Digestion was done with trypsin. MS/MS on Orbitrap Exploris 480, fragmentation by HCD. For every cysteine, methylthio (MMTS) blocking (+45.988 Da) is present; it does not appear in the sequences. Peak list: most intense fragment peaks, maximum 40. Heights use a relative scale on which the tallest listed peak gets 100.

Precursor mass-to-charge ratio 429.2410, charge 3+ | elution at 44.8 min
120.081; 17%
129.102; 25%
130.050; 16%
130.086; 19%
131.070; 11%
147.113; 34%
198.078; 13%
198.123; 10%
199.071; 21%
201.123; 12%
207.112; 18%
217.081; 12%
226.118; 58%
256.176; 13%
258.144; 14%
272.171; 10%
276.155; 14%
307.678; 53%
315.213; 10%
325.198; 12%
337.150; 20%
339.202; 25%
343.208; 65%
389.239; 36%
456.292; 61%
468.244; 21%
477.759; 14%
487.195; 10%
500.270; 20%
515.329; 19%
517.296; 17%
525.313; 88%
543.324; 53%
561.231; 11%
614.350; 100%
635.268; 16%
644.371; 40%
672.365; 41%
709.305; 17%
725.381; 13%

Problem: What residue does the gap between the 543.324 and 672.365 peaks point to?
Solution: The gap comes to 129.041. The residue that fits is glutamate (E), residue mass 129.043.

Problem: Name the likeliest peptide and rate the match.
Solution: RVSLSEPQLEK
Conf.: confident, 99%

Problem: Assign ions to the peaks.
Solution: 120.081 [b2-NH3++], 129.102 [y1-H2O], 130.086 [y1-NH3], 147.113 [y1], 198.123 [PQ-CO internal], 199.071 [SE-H2O internal], 201.123 [SL internal], 217.081 [SE internal], 226.118 [PQ internal], 256.176 [b2], 258.144 [y2-H2O], 276.155 [y2], 307.678 [y5++], 315.213 [a3], 325.198 [b3-H2O], 339.202 [PQL internal], 343.208 [b3], 389.239 [y3], 456.292 [b4], 468.244 [EPQL internal], 500.270 [y4-NH3], 515.329 [a5], 517.296 [y4], 525.313 [b5-H2O], 543.324 [b5], 614.350 [y5], 644.371 [a6], 672.365 [b6], 725.381 [y6-H2O]

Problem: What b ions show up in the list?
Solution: b2, b3, b4, b5 and b6.

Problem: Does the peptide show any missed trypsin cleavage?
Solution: Yes, 1; the enzyme did not cut after R1.